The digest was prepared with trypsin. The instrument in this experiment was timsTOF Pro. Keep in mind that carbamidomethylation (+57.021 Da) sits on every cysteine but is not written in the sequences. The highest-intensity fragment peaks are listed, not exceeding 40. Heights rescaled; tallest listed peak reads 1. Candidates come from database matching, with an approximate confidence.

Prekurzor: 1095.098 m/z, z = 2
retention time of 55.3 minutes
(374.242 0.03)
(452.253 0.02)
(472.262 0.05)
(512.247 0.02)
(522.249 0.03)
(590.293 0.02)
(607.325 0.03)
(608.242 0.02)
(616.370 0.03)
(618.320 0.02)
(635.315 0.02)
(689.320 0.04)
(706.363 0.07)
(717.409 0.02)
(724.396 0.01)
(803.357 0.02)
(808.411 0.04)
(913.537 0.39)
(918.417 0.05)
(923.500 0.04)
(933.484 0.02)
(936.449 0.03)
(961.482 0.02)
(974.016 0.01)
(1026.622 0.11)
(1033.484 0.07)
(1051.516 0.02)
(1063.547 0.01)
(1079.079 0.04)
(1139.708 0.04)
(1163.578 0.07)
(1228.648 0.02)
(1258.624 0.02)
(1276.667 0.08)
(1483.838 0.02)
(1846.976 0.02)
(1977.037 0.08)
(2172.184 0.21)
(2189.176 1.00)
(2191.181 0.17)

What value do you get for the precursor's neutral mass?
By the relation M = (m/z − 1.00728) × 2, M is 2188.181 Da.

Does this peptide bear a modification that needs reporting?
No, none to report.

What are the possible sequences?
1. LVMQYATENIIPVTLELGGK, 99%

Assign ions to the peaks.
374.242  y4+
616.370  y6+ +LE
717.409  y7+ +T
913.537  y9+ +PV
1026.622  y10+ +I
1139.708  y11+ +I
1483.838  y14+ +TEN
923.500  y17++ +QYA
1977.037  y18+ +M
472.262  b4+
635.315  b5+ +Y
706.363  b6+ +A
936.449  b8+ +TE
1163.578  b10+ +NI
1276.667  b11+ +I
689.320  b6-NH3+
1033.484  b9-NH3+
607.325  a5+

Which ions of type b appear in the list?
b4, b5, b6, b8, b10 and b11.

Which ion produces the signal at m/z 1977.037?
m/z 1977.037: y18+, the last 18 residues (MQYATENIIPVTLELGGK), charge 1+.

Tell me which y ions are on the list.
y4, y6, y7, y9, y10, y11, y14, y17 and y18.